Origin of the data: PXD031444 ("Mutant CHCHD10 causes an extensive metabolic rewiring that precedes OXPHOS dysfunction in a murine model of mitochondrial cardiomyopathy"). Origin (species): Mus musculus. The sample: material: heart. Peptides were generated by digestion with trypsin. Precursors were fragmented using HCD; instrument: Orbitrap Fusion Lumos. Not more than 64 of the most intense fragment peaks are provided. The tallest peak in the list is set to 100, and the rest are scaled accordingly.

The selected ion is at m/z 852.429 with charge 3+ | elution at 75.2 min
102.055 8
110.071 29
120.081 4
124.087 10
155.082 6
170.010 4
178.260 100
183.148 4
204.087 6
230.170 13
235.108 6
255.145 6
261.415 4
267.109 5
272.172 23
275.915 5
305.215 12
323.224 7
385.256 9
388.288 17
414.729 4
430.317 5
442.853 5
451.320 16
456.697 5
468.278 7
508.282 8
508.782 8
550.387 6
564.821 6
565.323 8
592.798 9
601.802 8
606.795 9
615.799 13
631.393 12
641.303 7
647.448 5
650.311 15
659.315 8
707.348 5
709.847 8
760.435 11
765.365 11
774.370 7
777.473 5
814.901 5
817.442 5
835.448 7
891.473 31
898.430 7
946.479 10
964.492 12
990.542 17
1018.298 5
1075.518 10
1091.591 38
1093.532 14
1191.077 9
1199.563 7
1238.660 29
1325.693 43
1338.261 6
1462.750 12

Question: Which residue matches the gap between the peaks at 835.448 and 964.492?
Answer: With a residue mass of 129.043, glutamate (E) matches the gap of 129.044.

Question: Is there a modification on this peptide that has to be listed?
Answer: Yes. Present: a TMTpro tag on K5.

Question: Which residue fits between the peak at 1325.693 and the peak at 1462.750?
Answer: The step is 137.057; histidine (H) has residue mass 137.059 and matches it.

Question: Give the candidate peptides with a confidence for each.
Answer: ESGEK[TMTpro]EEHSFTVMEFVLPR (very high)

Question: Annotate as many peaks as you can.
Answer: 102.055 a1, 110.071 imm(H), 120.081 imm(F), 235.108 internal-SF, 255.145 y2-NH3, 267.109 internal-EH, 272.172 y2, 305.215 cleaved tag, 385.256 y3, 606.795 b8-H2O++, 615.799 b8++, 631.393 y5, 650.311 b9-H2O++, 659.315 b9++, 760.435 y6, 774.370 b11-H2O++, 817.442 b5-H2O, 835.448 b5, 891.473 y7, 898.430 b13++, 946.479 b6-H2O, 964.492 b6, 990.542 y8, 1075.518 b7-H2O, 1091.591 y9, 1093.532 b7, 1191.077 b18++, 1238.660 y10, 1325.693 y11, 1462.750 y12

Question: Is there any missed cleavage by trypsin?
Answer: 1 missed: after K5.